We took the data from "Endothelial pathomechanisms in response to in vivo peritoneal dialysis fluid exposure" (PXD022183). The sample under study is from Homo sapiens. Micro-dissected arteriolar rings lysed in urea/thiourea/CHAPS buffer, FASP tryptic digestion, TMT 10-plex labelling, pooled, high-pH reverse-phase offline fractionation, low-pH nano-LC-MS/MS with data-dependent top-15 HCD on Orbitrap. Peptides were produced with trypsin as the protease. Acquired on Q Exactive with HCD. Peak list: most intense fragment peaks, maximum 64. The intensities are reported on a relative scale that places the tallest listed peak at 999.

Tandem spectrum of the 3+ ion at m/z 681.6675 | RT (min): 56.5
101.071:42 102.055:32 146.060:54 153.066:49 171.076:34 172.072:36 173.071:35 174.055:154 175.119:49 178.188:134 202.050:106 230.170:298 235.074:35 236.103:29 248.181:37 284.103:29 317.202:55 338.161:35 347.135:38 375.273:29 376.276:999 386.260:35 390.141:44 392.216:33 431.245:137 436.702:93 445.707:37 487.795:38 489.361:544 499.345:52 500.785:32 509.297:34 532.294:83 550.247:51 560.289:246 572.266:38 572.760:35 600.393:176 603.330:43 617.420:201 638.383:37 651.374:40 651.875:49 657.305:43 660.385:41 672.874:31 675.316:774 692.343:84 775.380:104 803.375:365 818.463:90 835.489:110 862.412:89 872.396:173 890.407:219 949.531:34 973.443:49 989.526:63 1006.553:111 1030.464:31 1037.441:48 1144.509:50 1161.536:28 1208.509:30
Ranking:
  [TMT6plex]-SNEDQSM[Oxidation]GNW[Dioxidation]QIK[TMT6plex] (very likely)
PTMs: a TMT 6/10/11-plex tag on the N-terminus, oxidation on M7, dioxidation on W10 and a TMT 6/10/11-plex tag on K13
Elemental formula: C79[13C]8H137N21[15N]2O31S
Calculated monoisotopic mass: 2041.9781 Da
Mass error: +1.3 ppm
Matched intensity: 77%
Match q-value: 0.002
From protein: Prelamin-A/C (LMNA, P02545)
Residues: 458-470
Protein's organism: Homo sapiens
Explained peaks: 376.276 [y1], 675.316 [b4], 489.361 [y2], 803.375 [b5], 230.170 [whole tag], 560.289 [b3], 890.407 [b6], 617.420 [y3], 600.393 [y3-NH3], 872.396 [b6-H2O], 431.245 [b2], 1006.553 [y6], 835.489 [y4], 775.380 [a5], 818.463 [y4-NH3], 862.412 [a6], 532.294 [a3], 989.526 [y6-NH3], 317.202 [b1], 1144.509 [b9-CH4SO], 973.443 [b7-CH4SO], 1037.441 [b7], 390.141 [int. GNW[Dioxidation]], 657.305 [b4-H2O], 101.071 [Q immonium], 347.135 [int. W[Dioxidation]Q], 172.072 [int. GN], 235.074 [int. SM[Oxidation]], 949.531 [y5], 102.055 [E immonium], 1030.464 [b8-CH4SO], 1208.509 [b9]